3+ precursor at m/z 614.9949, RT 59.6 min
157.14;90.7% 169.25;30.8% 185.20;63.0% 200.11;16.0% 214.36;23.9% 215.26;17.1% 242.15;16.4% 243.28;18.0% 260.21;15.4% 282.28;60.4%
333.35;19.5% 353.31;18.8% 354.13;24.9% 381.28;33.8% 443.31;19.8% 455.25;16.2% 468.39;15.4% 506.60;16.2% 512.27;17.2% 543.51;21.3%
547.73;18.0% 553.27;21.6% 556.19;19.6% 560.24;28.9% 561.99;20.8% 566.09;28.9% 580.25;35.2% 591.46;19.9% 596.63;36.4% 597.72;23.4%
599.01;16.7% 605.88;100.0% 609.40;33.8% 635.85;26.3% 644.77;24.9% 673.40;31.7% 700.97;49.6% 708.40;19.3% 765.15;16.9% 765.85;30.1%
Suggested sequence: ALEELQEAIAEKEELK
Chance of being right: 0.90
Close rivals: none in contention
Modified residues: none
Chemical formula: C80H135N19O30
Monoisotopic mass: 1841.9622 Da
Mass error: +0.4 ppm
Bond coverage: 6 of 15
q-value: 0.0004
Protein's organism: Mus musculus
Observed mass: 1841.963 Da
Order not fixed by the main ion series: A1-L2, E7-E14, L15-K16
Ions assigned:
157.14: a2
185.20: b2
242.15: y2-H2O
243.28: y2-NH3
260.21: y2
443.31: b4
556.19: b5
580.25: y10 2+
609.40: p-H2O 3+
644.77: y11 2+
700.97: y12 2+
765.85: y13 2+

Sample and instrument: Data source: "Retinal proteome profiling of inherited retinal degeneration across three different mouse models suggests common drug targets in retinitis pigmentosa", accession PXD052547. The sample analysed here came from Mus musculus. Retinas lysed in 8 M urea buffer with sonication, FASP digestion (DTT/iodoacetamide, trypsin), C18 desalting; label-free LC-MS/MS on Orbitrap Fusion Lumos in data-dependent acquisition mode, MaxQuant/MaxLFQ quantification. Experimental condition: material: retina; genotype: RhoP23H/WT heterozygous; health: retinitis pigmentosa model (autosomal dominant). The enzyme used for digestion was trypsin. How were the spectra acquired? On Orbitrap Fusion Lumos, using HCD. Fragment masses are of low resolution, good to about 0.5 m/z.